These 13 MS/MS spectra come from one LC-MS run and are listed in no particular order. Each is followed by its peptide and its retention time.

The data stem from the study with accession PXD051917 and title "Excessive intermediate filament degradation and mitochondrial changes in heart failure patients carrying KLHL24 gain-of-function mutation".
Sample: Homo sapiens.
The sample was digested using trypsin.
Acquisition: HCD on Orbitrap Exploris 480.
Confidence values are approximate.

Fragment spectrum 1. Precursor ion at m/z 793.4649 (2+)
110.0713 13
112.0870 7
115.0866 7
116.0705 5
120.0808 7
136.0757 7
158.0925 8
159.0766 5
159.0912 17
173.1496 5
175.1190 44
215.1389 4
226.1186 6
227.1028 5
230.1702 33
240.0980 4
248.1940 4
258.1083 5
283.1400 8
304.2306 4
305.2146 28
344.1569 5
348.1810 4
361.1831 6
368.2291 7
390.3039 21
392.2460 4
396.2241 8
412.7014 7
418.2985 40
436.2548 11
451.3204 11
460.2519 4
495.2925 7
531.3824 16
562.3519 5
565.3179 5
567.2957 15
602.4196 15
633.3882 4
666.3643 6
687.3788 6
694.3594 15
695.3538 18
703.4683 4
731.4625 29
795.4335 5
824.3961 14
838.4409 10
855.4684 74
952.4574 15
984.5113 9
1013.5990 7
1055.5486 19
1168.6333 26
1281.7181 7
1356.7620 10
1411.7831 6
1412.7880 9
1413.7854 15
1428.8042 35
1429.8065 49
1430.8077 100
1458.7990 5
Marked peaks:
imm R-NH3 112.0870
y1-NH3 158.0925
y1 175.1190
int PAG 226.1186
int PAGG 283.1400
intact tag 305.2146
y3-NH3 344.1569
y3 361.1831
a1 390.3039
int PAGGL 396.2241
b1 418.2985
y4 460.2519
int PAGGLV 495.2925
b2 531.3824
b3 602.4196
y7 687.3788
a4 703.4683
b4 731.4625
y9-NH3 838.4409
y9 855.4684
y10 984.5113
b8 1013.5990
y11 1055.5486
y12 1168.6333
Putative peptide: [TMTpro]-LLAEPAGGLVGER - secure, 99%
tR = 98.1 min

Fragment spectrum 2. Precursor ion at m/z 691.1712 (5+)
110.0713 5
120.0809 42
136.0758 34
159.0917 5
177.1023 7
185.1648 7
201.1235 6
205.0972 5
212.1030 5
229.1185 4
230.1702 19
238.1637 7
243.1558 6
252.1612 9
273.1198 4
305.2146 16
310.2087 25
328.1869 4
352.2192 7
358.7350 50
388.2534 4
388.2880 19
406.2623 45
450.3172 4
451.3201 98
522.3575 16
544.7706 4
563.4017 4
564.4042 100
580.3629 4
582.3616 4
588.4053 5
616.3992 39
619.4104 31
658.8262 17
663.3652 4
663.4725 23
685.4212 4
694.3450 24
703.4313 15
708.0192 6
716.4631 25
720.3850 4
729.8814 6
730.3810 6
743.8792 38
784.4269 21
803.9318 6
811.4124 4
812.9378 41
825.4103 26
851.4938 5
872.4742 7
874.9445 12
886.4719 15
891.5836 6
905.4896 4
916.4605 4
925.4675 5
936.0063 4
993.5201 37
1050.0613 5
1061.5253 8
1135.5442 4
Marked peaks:
imm F 120.0809
imm Y 136.0758
int VT 201.1235
int DI 229.1185
int TNG 273.1198
intact tag 305.2146
y3 2+ 310.2087
y4 2+ 358.7350
y1 451.3201
y2 522.3575
b6 2+ 544.7706
y3 619.4104
b8 2+ 658.8262
b9 2+ 694.3450
y4 716.4631
b10 2+ 743.8792
b11 2+ 825.4103
b12 2+ 874.9445
b4 886.4719
b13-H2O 2+ 916.4605
b13 2+ 925.4675
b16 2+ 1061.5253
Putative peptide: [TMTpro]-FYDRSDIDAVYVTTNGIIATSEPPAK[TMTpro] - secure, 99%
tR = 115.8 min

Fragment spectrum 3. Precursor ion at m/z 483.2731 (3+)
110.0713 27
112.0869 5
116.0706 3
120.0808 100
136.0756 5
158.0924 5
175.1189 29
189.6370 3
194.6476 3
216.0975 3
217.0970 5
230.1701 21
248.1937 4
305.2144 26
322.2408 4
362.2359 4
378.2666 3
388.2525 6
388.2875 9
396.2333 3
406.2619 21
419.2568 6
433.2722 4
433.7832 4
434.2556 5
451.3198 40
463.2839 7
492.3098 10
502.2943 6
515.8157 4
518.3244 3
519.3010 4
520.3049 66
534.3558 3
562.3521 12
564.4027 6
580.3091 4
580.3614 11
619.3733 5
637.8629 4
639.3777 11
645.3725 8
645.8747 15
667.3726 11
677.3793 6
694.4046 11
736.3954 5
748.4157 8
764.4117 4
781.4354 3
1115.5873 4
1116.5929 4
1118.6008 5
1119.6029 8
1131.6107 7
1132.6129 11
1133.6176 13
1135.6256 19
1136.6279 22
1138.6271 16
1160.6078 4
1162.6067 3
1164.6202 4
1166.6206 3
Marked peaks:
imm F 120.0808
intact tag 305.2144
a1 378.2666
b1 406.2619
y1 451.3198
a2 492.3098
b2-H2O 502.2943
b2 520.3049
y2-H2O 562.3521
y2 580.3614
a3 639.3777
b3 667.3726
y3-NH3 677.3793
y3 694.4046
b4-H2O 736.3954
y4-NH3 764.4117
y4 781.4354
Putative peptide: [TMTpro]-TNFSNEK[TMTpro] - secure, 99%
tR = 64.5 min

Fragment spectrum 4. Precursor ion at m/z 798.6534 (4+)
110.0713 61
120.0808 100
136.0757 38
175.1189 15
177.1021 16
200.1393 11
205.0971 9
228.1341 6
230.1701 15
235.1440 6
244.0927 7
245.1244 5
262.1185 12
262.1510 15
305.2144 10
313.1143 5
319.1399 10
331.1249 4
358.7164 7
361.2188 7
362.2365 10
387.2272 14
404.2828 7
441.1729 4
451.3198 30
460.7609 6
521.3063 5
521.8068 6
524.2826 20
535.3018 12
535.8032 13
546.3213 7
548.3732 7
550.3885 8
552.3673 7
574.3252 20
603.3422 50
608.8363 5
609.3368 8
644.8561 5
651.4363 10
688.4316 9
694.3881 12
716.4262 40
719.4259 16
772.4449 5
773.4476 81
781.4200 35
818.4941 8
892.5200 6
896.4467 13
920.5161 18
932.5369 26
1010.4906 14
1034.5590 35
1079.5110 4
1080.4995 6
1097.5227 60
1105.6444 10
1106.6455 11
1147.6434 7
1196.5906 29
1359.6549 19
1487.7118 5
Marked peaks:
imm F 120.0808
imm Y 136.0757
y1 175.1189
int GF-CO 177.1021
int NI-CO 200.1393
int GF 205.0971
int NI 228.1341
int DQ 244.0927
y2-NH3 245.1244
int FN 262.1185
y2 262.1510
intact tag 305.2144
int GFN 319.1399
int GGTD 331.1249
y3 361.2188
b1 362.2365
y4 524.2826
b3 546.3213
b4 603.3422
a5 688.4316
y6 694.3881
b5 716.4262
b6 773.4476
y7 781.4200
a7 892.5200
y8 896.4467
b7 920.5161
y9 1010.4906
b8 1034.5590
y10-NH3 1080.4995
y10 1097.5227
b9 1147.6434
y11 1196.5906
y12 1359.6549
y13 1487.7118
Putative peptide: [TMTpro]-GPSGLGFNIVGGTDQQYVSNDSGIYVSR - secure, 99%
Probably co-isolated: [TMTpro]-VSLDVNHFAPDELTVK[TMTpro], charge 3, m/z 798.12; its peaks: y1 451.3198, y2 550.3885, y3 651.4363, b4 719.4259, b5 818.4941, b6 932.5369, y7 1105.6444
tR = 111.6 min

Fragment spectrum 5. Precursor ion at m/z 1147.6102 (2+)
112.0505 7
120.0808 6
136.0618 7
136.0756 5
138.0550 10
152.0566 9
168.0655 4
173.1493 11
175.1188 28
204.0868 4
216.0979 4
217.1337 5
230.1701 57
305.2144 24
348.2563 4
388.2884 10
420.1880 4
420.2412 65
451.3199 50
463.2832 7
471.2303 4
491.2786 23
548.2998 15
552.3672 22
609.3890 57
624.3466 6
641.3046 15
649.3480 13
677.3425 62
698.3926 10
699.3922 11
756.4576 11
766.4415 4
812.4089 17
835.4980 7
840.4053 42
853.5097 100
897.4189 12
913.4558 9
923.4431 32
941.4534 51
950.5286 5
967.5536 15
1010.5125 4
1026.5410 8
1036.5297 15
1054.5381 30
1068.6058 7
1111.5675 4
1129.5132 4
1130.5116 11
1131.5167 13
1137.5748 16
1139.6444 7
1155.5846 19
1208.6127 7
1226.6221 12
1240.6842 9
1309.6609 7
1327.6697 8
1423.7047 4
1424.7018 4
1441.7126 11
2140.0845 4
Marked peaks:
imm F 120.0808
imm Y 136.0756
int TN 216.0979
intact tag 305.2144
b1 420.2412
y1 451.3199
a2 463.2832
b2 491.2786
b3 548.2998
y2 552.3672
y3 609.3890
a4 649.3480
b4 677.3425
y4 756.4576
a5 812.4089
y5-H2O 835.4980
b5 840.4053
y5 853.5097
a6 913.4558
b6-H2O 923.4431
b6 941.4534
y6-NH3 950.5286
y6 967.5536
a7 1026.5410
b7-H2O 1036.5297
b7 1054.5381
y7 1068.6058
b8-H2O 1137.5748
y8 1139.6444
b8 1155.5846
b9-H2O 1208.6127
b9 1226.6221
y9 1240.6842
b10-H2O 1309.6609
b10 1327.6697
b11-H2O 1423.7047
b11-H2O iso1 1424.7018
b11 1441.7126
Putative peptide: [TMTpro]-DAGEYTITATNPFGTK[TMTpro] - secure, 99%
tR = 101.1 min

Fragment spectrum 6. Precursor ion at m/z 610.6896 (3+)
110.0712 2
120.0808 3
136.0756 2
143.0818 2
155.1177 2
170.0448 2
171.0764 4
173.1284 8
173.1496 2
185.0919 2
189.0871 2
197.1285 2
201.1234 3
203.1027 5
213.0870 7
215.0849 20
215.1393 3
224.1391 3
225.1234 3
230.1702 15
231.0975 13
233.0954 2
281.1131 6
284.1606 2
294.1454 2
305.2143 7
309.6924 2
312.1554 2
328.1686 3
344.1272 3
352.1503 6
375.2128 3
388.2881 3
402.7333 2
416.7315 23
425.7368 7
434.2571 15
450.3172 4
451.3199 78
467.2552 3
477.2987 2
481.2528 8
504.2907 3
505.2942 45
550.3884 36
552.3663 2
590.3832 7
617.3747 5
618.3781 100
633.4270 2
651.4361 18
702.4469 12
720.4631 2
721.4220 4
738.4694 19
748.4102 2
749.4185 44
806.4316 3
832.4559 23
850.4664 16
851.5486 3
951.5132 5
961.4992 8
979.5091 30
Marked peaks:
int ST-H2O 171.0764
int LS-CO 173.1284
int ST 189.0871
int LS 201.1234
int TE-CO 203.1027
int TE-H2O 213.0870
int MT-H2O 215.0849
int TE 231.0975
int MT 233.0954
intact tag 305.2143
b1 434.2571
y1 451.3199
a2 477.2987
b2 505.2942
y2 550.3884
a3 590.3832
b3 618.3781
y3-H2O 633.4270
y3 651.4361
y4-H2O 720.4631
a4 721.4220
y4 738.4694
b4 749.4185
b5-H2O 832.4559
b5 850.4664
y5 851.5486
a6 951.5132
b6-H2O 961.4992
b6 979.5091
Putative peptide: [TMTpro]-EALMTELSTVK[TMTpro] - secure, 99%
tR = 108.6 min

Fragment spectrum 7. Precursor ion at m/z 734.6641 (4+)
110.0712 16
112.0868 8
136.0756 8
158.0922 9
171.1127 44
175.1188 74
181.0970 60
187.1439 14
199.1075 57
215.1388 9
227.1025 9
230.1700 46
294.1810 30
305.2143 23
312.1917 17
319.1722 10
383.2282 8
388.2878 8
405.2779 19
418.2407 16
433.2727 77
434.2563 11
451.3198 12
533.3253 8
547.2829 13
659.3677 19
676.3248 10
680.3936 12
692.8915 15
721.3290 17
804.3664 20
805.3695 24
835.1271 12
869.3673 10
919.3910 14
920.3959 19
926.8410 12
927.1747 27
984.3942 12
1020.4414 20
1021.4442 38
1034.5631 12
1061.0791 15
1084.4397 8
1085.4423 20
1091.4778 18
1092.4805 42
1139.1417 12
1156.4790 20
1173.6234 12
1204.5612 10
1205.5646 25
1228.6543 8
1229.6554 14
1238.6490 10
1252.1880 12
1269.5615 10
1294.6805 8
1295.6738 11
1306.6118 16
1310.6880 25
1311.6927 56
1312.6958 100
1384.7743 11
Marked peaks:
imm R-NH3 112.0868
imm Y 136.0756
y1-NH3 158.0922
y1 175.1188
intact tag 305.2143
y3 319.1722
a1 405.2779
y4 418.2407
b1 433.2727
y5 547.2829
b3 659.3677
y6 676.3248
y9 2+ 692.8915
y16 3+ 835.1271
y14 2+ 1139.1417
y16 2+ 1252.1880
y9 1384.7743
Putative peptide: [TMTpro]-QPEPTK[TMTpro]FDYLK[TMTpro]EEVGSR - secure, 99%
tR = 96.0 min

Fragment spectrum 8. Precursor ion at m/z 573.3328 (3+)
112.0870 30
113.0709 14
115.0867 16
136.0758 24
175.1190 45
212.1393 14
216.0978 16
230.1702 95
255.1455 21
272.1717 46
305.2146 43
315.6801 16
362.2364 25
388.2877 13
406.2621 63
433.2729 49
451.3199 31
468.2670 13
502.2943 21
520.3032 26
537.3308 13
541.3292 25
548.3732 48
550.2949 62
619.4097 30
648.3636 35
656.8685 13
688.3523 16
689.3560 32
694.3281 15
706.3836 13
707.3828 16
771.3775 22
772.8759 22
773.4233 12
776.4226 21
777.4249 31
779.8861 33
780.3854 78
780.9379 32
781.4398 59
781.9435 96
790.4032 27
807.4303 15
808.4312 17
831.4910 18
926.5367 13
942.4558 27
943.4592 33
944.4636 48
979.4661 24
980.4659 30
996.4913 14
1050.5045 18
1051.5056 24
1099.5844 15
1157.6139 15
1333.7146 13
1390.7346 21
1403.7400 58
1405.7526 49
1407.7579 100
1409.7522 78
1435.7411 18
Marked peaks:
imm R-NH3 112.0870
intact tag 305.2146
b1 406.2621
y1 451.3199
y2 548.3732
b7 2+ 550.2949
y3 619.4097
y9 2+ 656.8685
y5 831.4910
b7 1099.5844
Putative peptide: [TMTpro]-TPNNRPDAPK[TMTpro] - secure, 98%
tR = 51.8 min

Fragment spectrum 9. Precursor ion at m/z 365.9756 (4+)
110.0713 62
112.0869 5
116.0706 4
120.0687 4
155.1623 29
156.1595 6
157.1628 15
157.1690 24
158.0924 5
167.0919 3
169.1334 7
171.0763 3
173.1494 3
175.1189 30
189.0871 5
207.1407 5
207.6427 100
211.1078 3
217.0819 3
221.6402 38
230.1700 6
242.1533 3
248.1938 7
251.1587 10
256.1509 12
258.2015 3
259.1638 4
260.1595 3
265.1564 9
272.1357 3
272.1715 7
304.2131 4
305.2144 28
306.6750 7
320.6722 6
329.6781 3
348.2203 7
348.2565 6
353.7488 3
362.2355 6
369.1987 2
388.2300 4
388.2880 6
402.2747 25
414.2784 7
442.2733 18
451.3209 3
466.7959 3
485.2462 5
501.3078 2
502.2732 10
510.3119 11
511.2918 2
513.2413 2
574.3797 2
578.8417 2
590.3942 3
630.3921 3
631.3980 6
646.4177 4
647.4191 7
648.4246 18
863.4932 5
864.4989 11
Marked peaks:
imm H 110.0713
imm R-NH3 112.0869
y1-NH3 158.0924
y1 175.1189
b1 2+ 221.6402
b2-H2O 2+ 256.1509
b2 2+ 265.1564
y2 2+ 304.2131
intact tag 305.2144
b3-H2O 2+ 320.6722
b3 2+ 329.6781
y3 2+ 353.7488
b4-H2O 2+ 369.1987
y4 2+ 402.2747
a1 414.2784
b1 442.2733
y5 2+ 466.7959
a2 501.3078
y6 2+ 510.3119
b2-H2O 511.2918
y2-NH3 590.3942
Putative peptide: [TMTpro]-HSEPVK[TMTpro]R - secure, 99%
tR = 39.9 min

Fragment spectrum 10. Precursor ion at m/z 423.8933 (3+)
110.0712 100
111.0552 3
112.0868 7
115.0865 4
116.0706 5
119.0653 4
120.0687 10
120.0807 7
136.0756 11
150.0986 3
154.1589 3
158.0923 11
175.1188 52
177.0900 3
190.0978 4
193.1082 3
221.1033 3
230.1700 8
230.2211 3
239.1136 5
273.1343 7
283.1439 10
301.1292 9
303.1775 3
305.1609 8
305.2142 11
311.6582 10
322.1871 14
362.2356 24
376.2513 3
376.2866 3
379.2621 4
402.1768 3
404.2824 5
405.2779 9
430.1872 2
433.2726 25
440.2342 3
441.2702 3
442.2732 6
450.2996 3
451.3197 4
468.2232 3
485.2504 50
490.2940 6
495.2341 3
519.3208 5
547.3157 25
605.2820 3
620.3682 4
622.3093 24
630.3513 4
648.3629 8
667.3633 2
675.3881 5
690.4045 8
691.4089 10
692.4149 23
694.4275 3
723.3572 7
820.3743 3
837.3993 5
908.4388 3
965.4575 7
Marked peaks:
imm H 110.0712
imm R-NH3 112.0868
imm F 120.0807
imm Y 136.0756
y1-NH3 158.0923
y1 175.1188
int TH-H2O 221.1033
int TH 239.1136
int HY-CO 273.1343
int HY 301.1292
y2-NH3 305.1609
intact tag 305.2142
y4 2+ 311.6582
y2 322.1871
b1 362.2356
int THY 402.1768
a2 405.2779
b2 433.2726
y3-NH3 468.2232
y3 485.2504
a3 519.3208
b3 547.3157
y4-NH3 605.2820
a4 620.3682
y4 622.3093
b4-H2O 630.3513
b4 648.3629
y5 723.3572
y6-NH3 820.3743
y6 837.3993
y7 908.4388
Putative peptide: [TMTpro]-GANTHYFR - secure, 99%
tR = 52.8 min

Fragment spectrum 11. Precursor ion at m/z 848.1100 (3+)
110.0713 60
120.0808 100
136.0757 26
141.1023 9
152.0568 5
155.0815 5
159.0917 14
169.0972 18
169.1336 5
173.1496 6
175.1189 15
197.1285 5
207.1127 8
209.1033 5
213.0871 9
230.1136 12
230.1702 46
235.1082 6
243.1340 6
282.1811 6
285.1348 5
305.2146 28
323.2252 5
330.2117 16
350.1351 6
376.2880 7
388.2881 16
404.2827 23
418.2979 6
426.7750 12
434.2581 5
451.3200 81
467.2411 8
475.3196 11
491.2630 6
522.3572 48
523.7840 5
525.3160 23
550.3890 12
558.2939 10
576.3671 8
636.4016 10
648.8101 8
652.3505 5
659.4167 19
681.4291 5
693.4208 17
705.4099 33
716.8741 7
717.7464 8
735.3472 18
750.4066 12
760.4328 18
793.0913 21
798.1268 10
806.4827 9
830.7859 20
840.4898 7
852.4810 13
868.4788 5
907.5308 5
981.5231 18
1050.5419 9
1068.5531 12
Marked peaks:
imm H 110.0713
imm F 120.0808
int SF-CO 207.1127
int HA 209.1033
int SF 235.1082
int FH 285.1348
intact tag 305.2146
y3 2+ 330.2117
int SFD 350.1351
a1 376.2880
b1 404.2827
y1 451.3200
b2 475.3196
y2 522.3572
b3 576.3671
y3 659.4167
b4 705.4099
y4 806.4827
b5 852.4810
y5 907.5308
b6 981.5231
b7-H2O 1050.5419
b7 1068.5531
Putative peptide: [TMTpro]-VATEFESFSFDATFHAK[TMTpro] - secure, 99%
tR = 118.5 min

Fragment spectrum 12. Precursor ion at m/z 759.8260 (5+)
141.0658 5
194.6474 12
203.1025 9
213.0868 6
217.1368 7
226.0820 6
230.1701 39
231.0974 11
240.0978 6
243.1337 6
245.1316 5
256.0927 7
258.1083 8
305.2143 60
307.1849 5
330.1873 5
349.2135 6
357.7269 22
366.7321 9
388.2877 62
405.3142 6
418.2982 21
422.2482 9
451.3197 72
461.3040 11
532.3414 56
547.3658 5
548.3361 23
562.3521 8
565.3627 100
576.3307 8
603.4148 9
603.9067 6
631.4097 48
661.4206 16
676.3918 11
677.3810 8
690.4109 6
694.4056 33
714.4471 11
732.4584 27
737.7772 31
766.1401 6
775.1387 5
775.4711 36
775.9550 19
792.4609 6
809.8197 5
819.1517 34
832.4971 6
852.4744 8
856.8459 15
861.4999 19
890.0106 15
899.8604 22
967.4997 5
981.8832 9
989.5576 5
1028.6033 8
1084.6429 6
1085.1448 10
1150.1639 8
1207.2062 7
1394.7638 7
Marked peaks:
int TE-CO 203.1025
int TE-H2O 213.0868
int LM-CO 217.1368
int TE 231.0974
int EQ-H2O 240.0978
int IE 243.1337
int LM 245.1316
int EQ 258.1083
intact tag 305.2143
b1 418.2982
y1 451.3197
b2 532.3414
y2-NH3 548.3361
int EK[TMTpro] 562.3521
y2 565.3627
a3 603.4148
b3 631.4097
int K[TMTpro]ID 661.4206
y3-H2O 676.3918
y3-NH3 677.3810
int QEK[TMTpro] 690.4109
y3 694.4056
b4-H2O 714.4471
b4 732.4584
b11 3+ 737.7772
b12 3+ 775.4711
b8 2+ 775.9550
int DK[TMTpro]LM 792.4609
b13 3+ 819.1517
b9 2+ 832.4971
y5 852.4744
b14 3+ 856.8459
b5 861.4999
b10 2+ 890.0106
b15 3+ 899.8604
y6 967.4997
b17 3+ 981.8832
b6 989.5576
y16-H2O 2+ 1394.7638
Putative peptide: [TMTpro]-LNVTEQEK[TMTpro]IDK[TMTpro]LMIEMDGTENK[TMTpro] - secure, 99%
tR = 118.4 min

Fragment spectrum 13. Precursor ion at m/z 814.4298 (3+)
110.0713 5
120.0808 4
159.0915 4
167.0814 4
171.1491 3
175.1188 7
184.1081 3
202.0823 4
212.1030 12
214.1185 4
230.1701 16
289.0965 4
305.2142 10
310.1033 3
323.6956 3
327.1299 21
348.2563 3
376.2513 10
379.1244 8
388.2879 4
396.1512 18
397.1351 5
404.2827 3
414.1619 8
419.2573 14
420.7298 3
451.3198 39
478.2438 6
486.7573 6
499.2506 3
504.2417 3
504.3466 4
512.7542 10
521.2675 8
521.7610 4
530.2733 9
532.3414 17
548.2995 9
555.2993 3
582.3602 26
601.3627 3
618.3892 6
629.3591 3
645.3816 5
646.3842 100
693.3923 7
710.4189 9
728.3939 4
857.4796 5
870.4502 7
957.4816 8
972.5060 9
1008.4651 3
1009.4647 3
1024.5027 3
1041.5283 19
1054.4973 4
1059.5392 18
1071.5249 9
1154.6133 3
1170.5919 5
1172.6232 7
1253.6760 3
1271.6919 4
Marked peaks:
int NP-CO 184.1081
int NS 202.0823
int NP 212.1030
int VN 214.1185
int C[Carbamidomethyl]Q 289.0965
intact tag 305.2142
int PND 327.1299
int PNDS 414.1619
b1 419.2573
y1 451.3198
a2 504.3466
b2 532.3414
y2 582.3602
a3 618.3892
b3-NH3 629.3591
b3 646.3842
y3-NH3 693.3923
y3 710.4189
b5 857.4796
y4 870.4502
y5 957.4816
b6 972.5060
b7-H2O 1041.5283
y6-NH3 1054.4973
b7 1059.5392
y6 1071.5249
b8-H2O 1154.6133
y7 1170.5919
b8 1172.6232
b9-H2O 1253.6760
b9 1271.6919
Putative peptide: [TMTpro]-NLNPNDSIVVNSC[Carbamidomethyl]QMK[TMTpro] - secure, 99%
tR = 90.8 min